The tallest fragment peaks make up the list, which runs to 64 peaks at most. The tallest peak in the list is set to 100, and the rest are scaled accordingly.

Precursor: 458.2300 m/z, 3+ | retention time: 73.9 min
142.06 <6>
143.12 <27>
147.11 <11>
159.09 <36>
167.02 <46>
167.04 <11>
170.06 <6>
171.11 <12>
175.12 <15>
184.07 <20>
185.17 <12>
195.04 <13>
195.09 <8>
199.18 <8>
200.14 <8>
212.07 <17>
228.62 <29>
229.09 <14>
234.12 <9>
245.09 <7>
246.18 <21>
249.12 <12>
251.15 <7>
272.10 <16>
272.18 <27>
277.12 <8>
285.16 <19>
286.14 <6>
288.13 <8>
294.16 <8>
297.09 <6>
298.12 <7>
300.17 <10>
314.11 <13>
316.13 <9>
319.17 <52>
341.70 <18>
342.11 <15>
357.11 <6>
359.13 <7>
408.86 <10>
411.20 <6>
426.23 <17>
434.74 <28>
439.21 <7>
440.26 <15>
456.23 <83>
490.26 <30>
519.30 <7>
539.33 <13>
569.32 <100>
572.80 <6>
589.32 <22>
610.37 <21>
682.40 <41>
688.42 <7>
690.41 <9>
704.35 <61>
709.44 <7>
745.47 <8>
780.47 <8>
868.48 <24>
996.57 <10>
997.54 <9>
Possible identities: {"NNFEWILHGSR": "firm"}
Molecular formula: C62H89N19O17
Theoretical neutral mass: 1371.6684 Da
Mass error: -0.2 ppm
Explained intensity: 56%
Cleavages seen: 7 of 10
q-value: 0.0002
Protein match: Zinc finger CCCH-type antiviral protein 1 (Zc3hav1, F7F0B1)
Residues: 876-886
Observed mass: 1371.668 Da
Order not fixed by the main ion series: F3-E4, G9-S10
Peak labels: 569.32 is y5; 456.23 is y4; 319.17 is y3; 682.40 is y6; 159.09 is imm(W); 490.26 is y8-18(2+); 228.62 is y4(2+); 434.74 is y7(2+); 272.18 is internal WI-28; 868.48 is y7; 285.16 is y5(2+); 341.70 is y6(2+); 212.07 is b2-17; 426.23 is y7-17(2+); 175.12 is y1; 229.09 is b2; 249.12 is internal FE-28; 300.17 is internal WI; 316.13 is internal EW; 288.13 is internal EW-28; 277.12 is internal FE; 195.09 is internal HG; 251.15 is internal LH; 298.12 is internal EW-18; 359.13 is b3-17; 439.21 is y4-17; 572.80 is y9(2+)

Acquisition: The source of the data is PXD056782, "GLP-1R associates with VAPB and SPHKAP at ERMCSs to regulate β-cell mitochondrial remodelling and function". Sample source (organism): Rattus norvegicus. Enzyme: trypsin. Spectra were acquired by HCD fragmentation; the instrument was Q Exactive.